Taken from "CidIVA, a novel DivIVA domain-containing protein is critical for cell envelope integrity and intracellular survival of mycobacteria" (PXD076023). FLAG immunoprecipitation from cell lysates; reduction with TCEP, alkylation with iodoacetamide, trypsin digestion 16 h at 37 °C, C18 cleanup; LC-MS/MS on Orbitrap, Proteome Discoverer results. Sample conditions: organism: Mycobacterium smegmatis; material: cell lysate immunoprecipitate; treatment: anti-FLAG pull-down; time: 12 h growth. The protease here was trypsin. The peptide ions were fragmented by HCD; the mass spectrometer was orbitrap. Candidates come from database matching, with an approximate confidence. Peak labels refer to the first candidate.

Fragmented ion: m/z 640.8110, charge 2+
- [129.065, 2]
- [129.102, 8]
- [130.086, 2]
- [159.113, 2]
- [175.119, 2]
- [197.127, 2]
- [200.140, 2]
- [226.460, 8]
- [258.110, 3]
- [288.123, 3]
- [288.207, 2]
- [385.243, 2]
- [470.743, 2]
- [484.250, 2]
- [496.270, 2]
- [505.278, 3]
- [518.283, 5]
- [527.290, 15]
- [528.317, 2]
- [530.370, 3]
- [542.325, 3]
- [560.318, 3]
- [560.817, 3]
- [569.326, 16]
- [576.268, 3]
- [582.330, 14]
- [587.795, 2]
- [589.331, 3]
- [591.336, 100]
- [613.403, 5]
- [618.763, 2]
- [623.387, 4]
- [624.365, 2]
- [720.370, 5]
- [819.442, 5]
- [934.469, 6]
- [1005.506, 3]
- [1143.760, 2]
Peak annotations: {"175.119": "y(1) +R", "589.331": "y(5)", "720.370": "y(6) +M", "819.442": "y(7) +V", "934.469": "y(8) +D", "1005.506": "y(9) +A", "258.110": "b(3)-H2O"}
Best match: SSTADVMETLAR (0.90)
Modifications: none
Theoretical neutral mass: 1279.6078 Da
Error: -0.3 ppm
Bond coverage: 6 of 11
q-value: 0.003